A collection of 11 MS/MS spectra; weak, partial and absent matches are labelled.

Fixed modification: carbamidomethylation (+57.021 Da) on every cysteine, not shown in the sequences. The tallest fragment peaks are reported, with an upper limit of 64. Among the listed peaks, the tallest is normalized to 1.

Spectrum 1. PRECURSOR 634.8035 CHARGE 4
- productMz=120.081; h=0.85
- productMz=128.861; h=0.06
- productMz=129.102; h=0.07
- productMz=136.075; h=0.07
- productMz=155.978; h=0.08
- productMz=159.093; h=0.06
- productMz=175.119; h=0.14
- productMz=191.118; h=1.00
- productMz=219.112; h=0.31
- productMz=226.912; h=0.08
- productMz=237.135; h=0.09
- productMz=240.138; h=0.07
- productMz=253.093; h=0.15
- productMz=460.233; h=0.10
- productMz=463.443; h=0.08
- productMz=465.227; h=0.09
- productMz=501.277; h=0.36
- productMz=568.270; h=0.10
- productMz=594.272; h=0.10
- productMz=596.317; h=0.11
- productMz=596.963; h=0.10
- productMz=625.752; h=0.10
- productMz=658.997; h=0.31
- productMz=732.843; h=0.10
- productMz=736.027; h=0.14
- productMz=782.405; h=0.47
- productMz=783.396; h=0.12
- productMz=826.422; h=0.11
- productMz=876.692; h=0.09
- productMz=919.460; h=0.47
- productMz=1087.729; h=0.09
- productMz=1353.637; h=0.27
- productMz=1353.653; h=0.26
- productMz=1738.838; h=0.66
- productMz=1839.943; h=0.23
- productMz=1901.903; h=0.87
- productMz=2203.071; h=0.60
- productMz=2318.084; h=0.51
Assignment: AFDPMHVGVTQGVDYHTLTYER - 90%
Peaks accounted for: 120.081 -> immonium F | 136.075 -> immonium Y | 175.119 -> y1 | 191.118 -> a2 | 219.112 -> b2 | 237.135 -> int(HV) | 460.233 -> y7++ | 465.227 -> int(PMHV) | 568.270 -> y4 | 658.997 -> y17+++ | 732.843 -> y12-NH3++ | 782.405 -> y6 | 919.460 -> y7 | 1353.637 -> y11 | 1738.838 -> y15 | 2203.071 -> y19 | 2318.084 -> y20

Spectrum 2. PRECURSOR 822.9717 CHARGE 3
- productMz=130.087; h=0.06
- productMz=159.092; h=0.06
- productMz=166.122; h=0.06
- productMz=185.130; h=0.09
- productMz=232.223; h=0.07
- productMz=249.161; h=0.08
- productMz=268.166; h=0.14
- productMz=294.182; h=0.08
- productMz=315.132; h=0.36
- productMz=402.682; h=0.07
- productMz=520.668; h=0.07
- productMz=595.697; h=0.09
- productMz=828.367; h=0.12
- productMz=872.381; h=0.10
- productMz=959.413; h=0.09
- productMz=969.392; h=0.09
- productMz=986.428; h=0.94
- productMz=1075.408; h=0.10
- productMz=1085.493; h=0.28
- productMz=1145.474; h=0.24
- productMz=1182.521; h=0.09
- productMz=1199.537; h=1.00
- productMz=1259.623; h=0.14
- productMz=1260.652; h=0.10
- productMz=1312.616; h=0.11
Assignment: WQDEDESGDEMADMNDM(ox)FASK - 55%
Peaks accounted for: 130.087 -> y1-NH3 | 159.092 -> immonium W | 828.367 -> y7 | 959.413 -> y8 | 1145.474 -> y10

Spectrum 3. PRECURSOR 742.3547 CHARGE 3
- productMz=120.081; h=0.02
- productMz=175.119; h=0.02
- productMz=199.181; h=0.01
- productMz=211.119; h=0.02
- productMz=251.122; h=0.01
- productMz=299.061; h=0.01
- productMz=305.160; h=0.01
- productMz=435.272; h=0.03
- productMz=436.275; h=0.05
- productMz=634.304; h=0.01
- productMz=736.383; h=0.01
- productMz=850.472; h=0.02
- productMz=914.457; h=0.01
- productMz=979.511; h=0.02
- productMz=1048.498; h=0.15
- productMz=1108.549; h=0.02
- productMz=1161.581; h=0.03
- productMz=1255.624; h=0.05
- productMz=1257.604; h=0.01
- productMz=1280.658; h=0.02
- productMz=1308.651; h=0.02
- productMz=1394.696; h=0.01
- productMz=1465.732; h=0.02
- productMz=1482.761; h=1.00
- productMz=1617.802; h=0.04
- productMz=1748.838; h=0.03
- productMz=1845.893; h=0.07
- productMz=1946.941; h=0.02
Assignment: FMTPMSSFNTPRPEELQGR - 90%
Peaks accounted for: 120.081 -> immonium F | 175.119 -> y1 | 251.122 -> a2 | 1617.802 -> y14 | 1748.838 -> y15 | 1845.893 -> y16 | 1946.941 -> y17

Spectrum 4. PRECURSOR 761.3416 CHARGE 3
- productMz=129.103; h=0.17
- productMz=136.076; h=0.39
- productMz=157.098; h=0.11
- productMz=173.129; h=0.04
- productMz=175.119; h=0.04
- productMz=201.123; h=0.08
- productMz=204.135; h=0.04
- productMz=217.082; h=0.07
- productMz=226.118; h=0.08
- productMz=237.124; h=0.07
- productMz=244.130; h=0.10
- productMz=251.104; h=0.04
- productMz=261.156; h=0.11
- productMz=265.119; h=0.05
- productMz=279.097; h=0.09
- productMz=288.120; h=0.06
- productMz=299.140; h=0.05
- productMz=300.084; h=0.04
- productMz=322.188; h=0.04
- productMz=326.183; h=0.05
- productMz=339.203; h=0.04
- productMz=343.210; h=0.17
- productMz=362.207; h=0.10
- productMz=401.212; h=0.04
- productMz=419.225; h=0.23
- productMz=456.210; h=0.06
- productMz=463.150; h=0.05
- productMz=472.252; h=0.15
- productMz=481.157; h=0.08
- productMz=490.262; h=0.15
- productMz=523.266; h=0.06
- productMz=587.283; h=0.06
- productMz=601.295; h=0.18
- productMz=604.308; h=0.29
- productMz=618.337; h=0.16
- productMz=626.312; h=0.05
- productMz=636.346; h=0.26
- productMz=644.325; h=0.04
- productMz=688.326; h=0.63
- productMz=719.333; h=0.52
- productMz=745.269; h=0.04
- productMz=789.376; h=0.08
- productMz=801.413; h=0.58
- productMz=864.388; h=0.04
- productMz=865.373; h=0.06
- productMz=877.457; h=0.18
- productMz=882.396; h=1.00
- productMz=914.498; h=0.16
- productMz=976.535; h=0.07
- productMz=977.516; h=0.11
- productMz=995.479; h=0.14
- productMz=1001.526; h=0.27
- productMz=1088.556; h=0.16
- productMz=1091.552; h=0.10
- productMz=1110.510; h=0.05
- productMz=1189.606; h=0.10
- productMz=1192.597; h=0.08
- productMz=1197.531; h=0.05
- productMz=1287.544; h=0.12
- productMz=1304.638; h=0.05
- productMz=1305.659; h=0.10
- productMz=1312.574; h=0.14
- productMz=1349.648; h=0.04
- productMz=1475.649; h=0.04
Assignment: GVSLGETYYDSDIYDNAGTGGK - 99%
Peaks accounted for: 129.103 -> a2 | 136.076 -> immonium Y | 157.098 -> b2 | 173.129 -> int(SL-CO) | 201.123 -> int(SL) | 204.135 -> y2 | 226.118 -> b3-H2O | 237.124 -> y6-NH3++ | 244.130 -> b3 | 251.104 -> int(YD-CO) | 261.156 -> y3 | 265.119 -> int(TY) | 279.097 -> int(YD) | 288.120 -> int(GET) | 339.203 -> b4-H2O | 362.207 -> y4 | 401.212 -> y5-H2O | 419.225 -> y5 | 472.252 -> y6-H2O | 481.157 -> int(YDSD) | 490.262 -> y6 | 587.283 -> y7-NH3 | 604.308 -> y7 | 626.312 -> b7-H2O | 644.325 -> b7 | 719.333 -> y8 | 789.376 -> b8-H2O | 864.388 -> y9-H2O | 865.373 -> y9-NH3 | 882.396 -> y9 | 995.479 -> y10 | 1110.510 -> y11 | 1197.531 -> y12 | 1287.544 -> b12 | 1312.574 -> y13

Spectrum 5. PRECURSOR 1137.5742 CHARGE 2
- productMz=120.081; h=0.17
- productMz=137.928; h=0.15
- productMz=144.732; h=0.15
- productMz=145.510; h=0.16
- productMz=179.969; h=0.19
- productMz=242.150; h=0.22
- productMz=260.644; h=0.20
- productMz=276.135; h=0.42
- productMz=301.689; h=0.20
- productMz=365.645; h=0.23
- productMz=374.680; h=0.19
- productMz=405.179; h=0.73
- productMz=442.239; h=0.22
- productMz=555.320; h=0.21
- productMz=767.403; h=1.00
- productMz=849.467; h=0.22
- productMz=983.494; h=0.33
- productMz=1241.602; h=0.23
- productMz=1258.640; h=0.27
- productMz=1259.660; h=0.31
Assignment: FQELQELQYLTNPDLHASK - 90%
Peaks accounted for: 120.081 -> immonium F | 242.150 -> int(LQ) | 276.135 -> b2 | 405.179 -> b3 | 442.239 -> y4 | 555.320 -> y5 | 767.403 -> y7 | 1241.602 -> y11-NH3 | 1258.640 -> y11

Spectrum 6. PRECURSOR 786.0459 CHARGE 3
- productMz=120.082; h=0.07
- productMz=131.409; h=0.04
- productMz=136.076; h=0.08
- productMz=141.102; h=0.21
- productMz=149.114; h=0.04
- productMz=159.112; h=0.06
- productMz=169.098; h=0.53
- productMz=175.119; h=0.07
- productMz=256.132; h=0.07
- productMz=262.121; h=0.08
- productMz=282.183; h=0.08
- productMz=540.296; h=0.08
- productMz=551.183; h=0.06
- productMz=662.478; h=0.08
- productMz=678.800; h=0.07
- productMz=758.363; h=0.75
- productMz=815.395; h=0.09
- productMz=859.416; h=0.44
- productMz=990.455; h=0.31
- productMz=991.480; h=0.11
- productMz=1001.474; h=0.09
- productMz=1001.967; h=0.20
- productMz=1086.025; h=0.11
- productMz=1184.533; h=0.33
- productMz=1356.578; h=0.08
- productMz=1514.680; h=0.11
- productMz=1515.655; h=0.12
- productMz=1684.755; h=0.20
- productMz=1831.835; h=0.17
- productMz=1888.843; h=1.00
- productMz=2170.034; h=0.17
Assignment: VSPALGFGLSAGDGHMTPEEVER - 99%
Peaks accounted for: 120.082 -> immonium F | 159.112 -> a2 | 169.098 -> b2-H2O | 175.119 -> y1 | 256.132 -> int(SPA) | 262.121 -> int(GFG) | 282.183 -> int(PAL) | 678.800 -> y12++ | 758.363 -> y6 | 859.416 -> y7 | 990.455 -> y8 | 1001.474 -> y19++ | 1184.533 -> y10 | 1356.578 -> y12 | 1514.680 -> y14 | 1684.755 -> y16 | 1831.835 -> y17 | 1888.843 -> y18 | 2170.034 -> y21

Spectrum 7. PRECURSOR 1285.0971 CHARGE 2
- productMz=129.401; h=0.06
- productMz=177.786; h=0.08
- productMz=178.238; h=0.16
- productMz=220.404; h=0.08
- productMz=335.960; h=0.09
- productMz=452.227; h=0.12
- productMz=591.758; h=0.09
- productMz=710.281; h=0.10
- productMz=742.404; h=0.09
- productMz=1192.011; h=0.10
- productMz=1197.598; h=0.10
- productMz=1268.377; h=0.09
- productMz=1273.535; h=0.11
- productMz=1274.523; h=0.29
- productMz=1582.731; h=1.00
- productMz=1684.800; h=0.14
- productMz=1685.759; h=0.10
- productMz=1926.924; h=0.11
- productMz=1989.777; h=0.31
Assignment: VNEDSVEITPLVGAFCGVDDGYGR - 60%
Peaks accounted for: 452.227 -> y4 | 1197.598 -> b11 | 1273.535 -> y12 | 1582.731 -> y15

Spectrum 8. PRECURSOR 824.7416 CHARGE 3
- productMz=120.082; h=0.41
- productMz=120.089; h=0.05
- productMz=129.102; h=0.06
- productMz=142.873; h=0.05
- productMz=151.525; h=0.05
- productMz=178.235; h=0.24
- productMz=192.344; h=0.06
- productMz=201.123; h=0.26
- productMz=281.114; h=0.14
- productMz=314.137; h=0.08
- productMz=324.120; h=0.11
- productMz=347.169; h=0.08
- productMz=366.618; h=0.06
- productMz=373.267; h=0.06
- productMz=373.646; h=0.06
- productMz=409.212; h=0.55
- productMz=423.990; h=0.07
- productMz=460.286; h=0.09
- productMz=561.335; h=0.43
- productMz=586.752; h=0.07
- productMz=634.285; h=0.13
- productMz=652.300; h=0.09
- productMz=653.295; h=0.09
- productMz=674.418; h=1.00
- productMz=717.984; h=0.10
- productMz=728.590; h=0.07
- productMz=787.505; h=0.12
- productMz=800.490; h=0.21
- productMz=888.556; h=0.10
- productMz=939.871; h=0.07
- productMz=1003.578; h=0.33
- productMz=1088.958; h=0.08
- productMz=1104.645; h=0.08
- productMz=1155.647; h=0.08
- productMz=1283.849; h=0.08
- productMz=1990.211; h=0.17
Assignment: (pyro)-QPDINTQTPTDSSTDTIITSVVR - 90%
Peaks accounted for: 314.137 -> int(PTD) | 324.120 -> b3 | 460.286 -> y4 | 561.335 -> y5 | 634.285 -> b6-H2O | 652.300 -> b6 | 674.418 -> y6 | 787.505 -> y7 | 888.556 -> y8 | 1003.578 -> y9 | 1104.645 -> y10

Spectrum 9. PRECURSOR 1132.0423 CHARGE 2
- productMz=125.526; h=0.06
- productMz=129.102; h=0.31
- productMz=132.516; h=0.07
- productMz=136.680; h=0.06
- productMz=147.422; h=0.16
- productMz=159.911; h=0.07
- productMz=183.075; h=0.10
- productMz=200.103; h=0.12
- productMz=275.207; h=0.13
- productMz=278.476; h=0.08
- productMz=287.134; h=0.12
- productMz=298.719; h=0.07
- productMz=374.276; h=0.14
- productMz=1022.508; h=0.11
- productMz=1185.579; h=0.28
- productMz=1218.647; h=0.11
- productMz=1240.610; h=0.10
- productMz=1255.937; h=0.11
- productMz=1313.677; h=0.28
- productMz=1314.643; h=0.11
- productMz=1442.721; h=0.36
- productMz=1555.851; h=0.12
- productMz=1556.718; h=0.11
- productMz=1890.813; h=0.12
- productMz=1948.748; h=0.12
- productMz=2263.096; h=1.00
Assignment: AQSYEEIEKYDEAFADVKK - 90%
Peaks accounted for: 129.102 -> y1-H2O | 183.075 -> b2-NH3 | 200.103 -> b2 | 275.207 -> y2 | 287.134 -> b3 | 374.276 -> y3 | 1022.508 -> y9 | 1185.579 -> y10 | 1313.677 -> y11 | 1442.721 -> y12

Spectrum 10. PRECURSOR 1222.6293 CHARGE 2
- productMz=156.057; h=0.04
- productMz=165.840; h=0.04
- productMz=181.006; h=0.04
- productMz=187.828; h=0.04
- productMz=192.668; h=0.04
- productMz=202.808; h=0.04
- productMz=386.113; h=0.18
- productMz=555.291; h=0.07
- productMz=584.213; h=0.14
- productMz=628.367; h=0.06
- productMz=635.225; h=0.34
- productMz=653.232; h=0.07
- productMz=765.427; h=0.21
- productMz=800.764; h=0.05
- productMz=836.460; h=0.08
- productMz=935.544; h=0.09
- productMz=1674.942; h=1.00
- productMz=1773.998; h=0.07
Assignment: (pyro)-QCNPTSVPLTDVTLVAPIHGVDK - 90%
Peaks accounted for: 386.113 -> b3 | 555.291 -> y5 | 584.213 -> b5 | 653.232 -> b6-H2O | 765.427 -> y7 | 836.460 -> y8 | 935.544 -> y9 | 1674.942 -> y16 | 1773.998 -> y17

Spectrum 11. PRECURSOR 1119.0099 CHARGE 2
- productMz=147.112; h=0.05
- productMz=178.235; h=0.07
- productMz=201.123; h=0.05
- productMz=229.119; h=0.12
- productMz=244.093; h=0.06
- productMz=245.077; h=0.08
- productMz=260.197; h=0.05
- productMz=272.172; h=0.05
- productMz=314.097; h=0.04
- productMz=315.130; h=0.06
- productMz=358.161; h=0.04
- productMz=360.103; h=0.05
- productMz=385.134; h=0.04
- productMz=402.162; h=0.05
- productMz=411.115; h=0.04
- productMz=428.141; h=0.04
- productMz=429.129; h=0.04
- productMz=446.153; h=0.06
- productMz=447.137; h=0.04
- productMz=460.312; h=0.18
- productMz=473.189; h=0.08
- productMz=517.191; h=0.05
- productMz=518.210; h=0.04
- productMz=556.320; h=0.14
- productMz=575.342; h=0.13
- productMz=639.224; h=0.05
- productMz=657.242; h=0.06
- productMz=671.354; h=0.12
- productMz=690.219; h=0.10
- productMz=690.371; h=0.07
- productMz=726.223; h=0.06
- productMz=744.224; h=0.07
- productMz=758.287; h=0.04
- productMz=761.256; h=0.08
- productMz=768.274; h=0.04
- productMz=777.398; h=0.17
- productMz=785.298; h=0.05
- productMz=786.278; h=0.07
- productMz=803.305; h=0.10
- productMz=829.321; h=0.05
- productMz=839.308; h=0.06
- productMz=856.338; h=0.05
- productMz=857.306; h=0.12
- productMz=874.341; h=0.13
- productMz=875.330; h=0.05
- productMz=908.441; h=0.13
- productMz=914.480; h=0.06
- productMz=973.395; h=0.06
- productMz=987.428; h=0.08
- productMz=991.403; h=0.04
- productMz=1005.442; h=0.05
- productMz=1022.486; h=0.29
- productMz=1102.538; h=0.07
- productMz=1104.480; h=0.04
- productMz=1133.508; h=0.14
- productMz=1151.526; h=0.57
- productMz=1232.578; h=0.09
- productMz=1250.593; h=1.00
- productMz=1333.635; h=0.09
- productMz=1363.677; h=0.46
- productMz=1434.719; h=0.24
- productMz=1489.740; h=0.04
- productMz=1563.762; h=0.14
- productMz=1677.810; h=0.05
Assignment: IDEDSNEAIVENMSDDSLIK - 99%
Peaks accounted for: 147.112 -> y1 | 201.123 -> a2 | 229.119 -> b2 | 244.093 -> int(NE) | 245.077 -> int(DE) | 260.197 -> y2 | 315.130 -> int(NEA) | 358.161 -> b3 | 360.103 -> int(DED) | 402.162 -> int(SNEA) | 446.153 -> int(EDSN) | 447.137 -> int(DEDS) | 460.312 -> y4 | 473.189 -> b4 | 575.342 -> y5 | 657.242 -> b6-NH3 | 690.371 -> y6 | 777.398 -> y7 | 785.298 -> b7-H2O | 786.278 -> b7-NH3 | 803.305 -> b7 | 856.338 -> b8-H2O | 857.306 -> b8-NH3 | 874.341 -> b8 | 908.441 -> y8 | 987.428 -> b9 | 1022.486 -> y9 | 1133.508 -> y10-H2O | 1151.526 -> y10 | 1232.578 -> y11-H2O | 1250.593 -> y11 | 1363.677 -> y12 | 1434.719 -> y13 | 1563.762 -> y14 | 1677.810 -> y15

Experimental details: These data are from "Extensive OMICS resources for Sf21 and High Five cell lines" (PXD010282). The study's record names Spodoptera frugiperda and Trichoplusia ni. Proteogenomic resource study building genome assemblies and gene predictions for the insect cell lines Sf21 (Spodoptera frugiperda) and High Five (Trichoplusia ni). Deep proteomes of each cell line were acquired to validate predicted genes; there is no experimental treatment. Proteins were subjected to digestion with trypsin. Multiply charged fragments may be listed at their singly charged m/z, since the data were charge-deconvoluted.